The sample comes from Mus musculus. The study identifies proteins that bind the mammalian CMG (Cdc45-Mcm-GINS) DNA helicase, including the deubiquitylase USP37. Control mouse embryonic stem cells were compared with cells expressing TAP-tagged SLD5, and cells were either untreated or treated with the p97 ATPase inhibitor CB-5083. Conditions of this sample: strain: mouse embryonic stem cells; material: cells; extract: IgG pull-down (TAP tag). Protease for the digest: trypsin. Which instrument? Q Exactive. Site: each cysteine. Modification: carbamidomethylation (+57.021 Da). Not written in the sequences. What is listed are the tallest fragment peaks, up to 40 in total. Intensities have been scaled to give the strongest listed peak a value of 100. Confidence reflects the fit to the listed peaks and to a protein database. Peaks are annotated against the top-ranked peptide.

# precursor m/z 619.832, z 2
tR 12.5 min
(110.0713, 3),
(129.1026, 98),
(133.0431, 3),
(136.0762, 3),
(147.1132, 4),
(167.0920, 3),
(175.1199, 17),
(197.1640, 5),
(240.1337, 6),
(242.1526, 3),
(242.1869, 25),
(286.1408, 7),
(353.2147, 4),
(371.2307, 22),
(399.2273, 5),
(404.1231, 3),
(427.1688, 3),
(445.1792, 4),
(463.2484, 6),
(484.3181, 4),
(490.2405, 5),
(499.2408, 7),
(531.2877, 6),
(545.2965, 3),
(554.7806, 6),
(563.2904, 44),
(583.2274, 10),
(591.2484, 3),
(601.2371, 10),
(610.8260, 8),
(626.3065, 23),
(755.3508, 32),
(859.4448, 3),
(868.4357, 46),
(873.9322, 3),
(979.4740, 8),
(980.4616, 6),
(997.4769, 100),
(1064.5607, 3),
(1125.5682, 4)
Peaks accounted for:
| m/z | ion |
|---|---|
| 175.1199 | y1 |
| 463.2484 | y3 |
| 626.3065 | y4 |
| 755.3508 | y5 |
| 868.4357 | y6 |
| 997.4769 | y7 |
| 499.2408 | y7^2 |
| 1125.5682 | y8 |
| 563.2904 | y8^2 |
| 242.1869 | b2 |
| 371.2307 | b3 |
| 484.3181 | b4 |
| 1064.5607 | b8 |
| 979.4740 | y7-H2O |
| 980.4616 | y7-NH3 |
| 490.2405 | y7-H2O^2 |
| 554.7806 | y8-NH3^2 |
| 353.2147 | b3-H2O |
| 610.8260 | prec-H2O^2 |
| 133.0431 | C(cam) immonium |
| 136.0762 | Y immonium |
ID: LKELEYCKR
Confidence in the match: 99%
PTMs: only the fixed ones; Molecular formula: C54H91N15O16S; Share of listed intensity explained: 67%; From protein: Protein POF1B (Pof1b, Q8K4L4); Protein's organism: Mus musculus; Observed mass: 1237.649 Da; Order taken from the database: C7-K8